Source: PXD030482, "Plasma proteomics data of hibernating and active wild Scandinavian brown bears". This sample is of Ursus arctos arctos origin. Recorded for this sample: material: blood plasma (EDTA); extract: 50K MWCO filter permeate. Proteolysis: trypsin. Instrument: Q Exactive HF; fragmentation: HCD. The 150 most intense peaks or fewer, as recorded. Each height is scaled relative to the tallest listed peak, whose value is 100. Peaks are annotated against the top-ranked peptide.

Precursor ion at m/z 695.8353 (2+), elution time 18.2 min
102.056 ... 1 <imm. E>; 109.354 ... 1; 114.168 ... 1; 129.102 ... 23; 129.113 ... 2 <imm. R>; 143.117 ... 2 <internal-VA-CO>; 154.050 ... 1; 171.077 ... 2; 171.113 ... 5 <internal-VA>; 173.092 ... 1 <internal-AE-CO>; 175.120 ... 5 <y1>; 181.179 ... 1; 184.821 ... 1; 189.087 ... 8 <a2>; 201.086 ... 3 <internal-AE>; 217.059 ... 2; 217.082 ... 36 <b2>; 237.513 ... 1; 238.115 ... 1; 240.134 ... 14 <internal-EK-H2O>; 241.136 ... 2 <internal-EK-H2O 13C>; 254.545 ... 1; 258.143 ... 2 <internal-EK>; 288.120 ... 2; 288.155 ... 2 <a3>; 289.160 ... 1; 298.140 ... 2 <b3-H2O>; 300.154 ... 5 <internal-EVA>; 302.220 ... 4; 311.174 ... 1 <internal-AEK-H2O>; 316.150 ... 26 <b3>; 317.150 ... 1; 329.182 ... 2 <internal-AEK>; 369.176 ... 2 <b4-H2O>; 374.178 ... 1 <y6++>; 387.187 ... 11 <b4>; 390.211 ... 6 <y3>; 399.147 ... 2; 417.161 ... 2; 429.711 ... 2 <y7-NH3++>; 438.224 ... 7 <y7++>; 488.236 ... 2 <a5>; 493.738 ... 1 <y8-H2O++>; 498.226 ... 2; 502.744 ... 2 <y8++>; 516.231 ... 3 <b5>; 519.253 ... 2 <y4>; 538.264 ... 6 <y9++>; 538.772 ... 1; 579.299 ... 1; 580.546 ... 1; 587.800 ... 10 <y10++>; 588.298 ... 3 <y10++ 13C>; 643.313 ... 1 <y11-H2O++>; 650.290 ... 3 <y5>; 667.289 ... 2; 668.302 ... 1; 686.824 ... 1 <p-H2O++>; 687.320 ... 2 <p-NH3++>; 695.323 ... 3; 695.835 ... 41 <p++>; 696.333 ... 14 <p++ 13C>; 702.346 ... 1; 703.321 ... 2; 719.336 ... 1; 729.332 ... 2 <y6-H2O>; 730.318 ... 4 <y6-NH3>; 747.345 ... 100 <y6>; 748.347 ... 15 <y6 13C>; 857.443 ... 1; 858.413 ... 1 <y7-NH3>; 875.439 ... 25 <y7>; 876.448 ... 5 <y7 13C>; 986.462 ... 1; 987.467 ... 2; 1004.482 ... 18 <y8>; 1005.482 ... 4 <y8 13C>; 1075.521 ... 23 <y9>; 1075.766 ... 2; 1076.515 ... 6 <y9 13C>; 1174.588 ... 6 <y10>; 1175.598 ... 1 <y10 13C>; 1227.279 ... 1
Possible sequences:
1. SEVAEKPMETNR	0.99
Calculated mass: 1389.6558 Da
Precursor error: +0.2 ppm